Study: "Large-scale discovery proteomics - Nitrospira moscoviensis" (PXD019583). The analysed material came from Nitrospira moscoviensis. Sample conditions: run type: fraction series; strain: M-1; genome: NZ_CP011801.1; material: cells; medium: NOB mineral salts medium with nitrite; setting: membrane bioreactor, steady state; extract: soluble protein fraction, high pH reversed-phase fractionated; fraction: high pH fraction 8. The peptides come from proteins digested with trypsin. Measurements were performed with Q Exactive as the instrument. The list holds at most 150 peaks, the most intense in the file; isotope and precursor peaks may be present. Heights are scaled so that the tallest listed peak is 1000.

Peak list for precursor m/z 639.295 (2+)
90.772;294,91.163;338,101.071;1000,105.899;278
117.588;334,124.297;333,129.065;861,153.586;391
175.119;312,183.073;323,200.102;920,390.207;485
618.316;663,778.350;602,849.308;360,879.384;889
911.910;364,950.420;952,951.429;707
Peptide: GAAQATC[+57.0215]VESQR - near certain
Mods: carbamidomethylation on C7; Monoisotopic mass: 1276.5830 Da; Explained intensity: 71%; Backbone bonds with an ion: 8 of 11; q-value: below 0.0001; Protein match: Putative Ribosomal RNA small subunit methyltransferase D (NITMOv2_2053, A0A0K2GBZ6); Protein's organism: Nitrospira moscoviensis
Peak identities: 101.071 -> a2+, 129.065 -> b2+, 175.119 -> y1+, 200.102 -> b3+, 390.207 -> y3+, 618.316 -> y5+, 778.350 -> y6+, 879.384 -> y7+, 950.420 -> y8+, 951.429 -> y8+ isotope